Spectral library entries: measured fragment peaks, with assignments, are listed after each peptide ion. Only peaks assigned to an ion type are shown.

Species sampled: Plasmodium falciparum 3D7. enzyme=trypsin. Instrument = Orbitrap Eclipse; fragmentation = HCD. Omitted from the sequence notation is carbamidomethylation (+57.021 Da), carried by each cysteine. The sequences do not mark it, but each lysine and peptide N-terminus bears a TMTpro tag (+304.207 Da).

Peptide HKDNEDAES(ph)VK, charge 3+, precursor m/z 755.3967
- 305.214 [70%] intact tag
- 414.279 [33%] a(1)
- 442.273 [66%] b(1)
- 451.320 [100%] y(1)
- 495.305 [41%] b(3)^2
- 550.388 [43%] y(2)
- 552.326 [12%] b(4)^2
- 619.410 [39%] y(3)-H3PO4
- 674.361 [62%] b(6)^2
- 722.737 [30%] parent-H3PO4^3
- 723.072 [46%] parent-H3PO4^3 M+1
- 748.453 [18%] y(4)-H3PO4
- 774.401 [13%] b(8)^2
- 808.911 [40%] b(9)-H3PO4^2
- 819.490 [45%] y(5)-H3PO4
- 934.516 [17%] y(6)-H3PO4
- 1177.599 [18%] y(8)-H3PO4
- 1292.628 [14%] y(9)-H3PO4
- 1347.711 [17%] b(6)
Probability correct: 99%

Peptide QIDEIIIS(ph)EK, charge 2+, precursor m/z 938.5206
- 305.214 [70%] intact tag
- 405.278 [19%] a(1)
- 433.273 [66%] b(1)
- 451.320 [100%] y(1)
- 518.363 [14%] a(2)
- 546.358 [14%] b(2)
- 580.362 [22%] y(2)
- 649.384 [22%] y(3)-H3PO4
- 661.384 [55%] b(3)
- 762.428 [10%] a(4)
- 762.469 [46%] y(4)-H3PO4
- 790.427 [93%] b(4)
- 875.551 [36%] y(5)-H3PO4
- 889.531 [63%] parent-H3PO4^2
- 903.510 [77%] b(5)
- 988.634 [14%] y(6)-H3PO4
- 1016.594 [47%] b(6)
- 1117.676 [16%] y(7)-H3PO4
- 1129.677 [15%] b(7)
- 1232.705 [17%] y(8)-H3PO4
- 1345.784 [11%] y(9)-H3PO4
Probability correct: 99%

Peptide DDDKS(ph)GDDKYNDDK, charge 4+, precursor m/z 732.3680
- 305.215 [67%] intact tag
- 420.242 [31%] b(1)
- 451.321 [100%] y(1)
- 535.269 [45%] b(2)
- 566.347 [52%] y(2)
- 576.314 [13%] b(5)-H3PO4^2
- 650.297 [54%] b(3)
- 681.375 [21%] y(3)
- 695.896 [22%] y(6)^2
- 707.874 [32%] parent-H3PO4^4
- 708.125 [68%] parent-H3PO4^4 M+1
- 708.376 [74%] parent-H3PO4^4 M+2
- 719.851 [21%] b(8)-H3PO4^2
- 753.410 [15%] y(7)^2
- 753.910 [17%] y(7)^2 M+1
- 795.417 [25%] y(4)
- 839.433 [13%] y(9)^2
- 958.480 [18%] y(5)
- 1254.105 [26%] y(13)^2
Probability correct: 99%

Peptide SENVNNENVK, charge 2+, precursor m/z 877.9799
- 244.092 [8%] internal EN
- 305.214 [37%] intact tag
- 364.252 [8%] a(1)
- 392.246 [35%] b(1)
- 451.320 [100%] y(1)
- 493.294 [11%] a(2)
- 521.289 [30%] b(2)
- 550.388 [35%] y(2)
- 607.337 [19%] a(3)
- 635.332 [69%] b(3)
- 664.431 [34%] y(3)
- 706.405 [26%] a(4)
- 734.400 [45%] b(4)
- 793.473 [16%] y(4)
- 848.443 [32%] b(5)
- 869.467 [23%] parent-NH3^2
- 907.516 [17%] y(5)
- 962.485 [27%] b(6)
- 1004.533 [8%] y(6)-NH3
- 1021.557 [18%] y(6)
- 1091.529 [29%] b(7)
- 1188.545 [13%] b(8)-NH3
- 1205.570 [45%] b(8)
- 1234.670 [8%] y(8)
- 1304.638 [23%] b(9)
Probability correct: 99%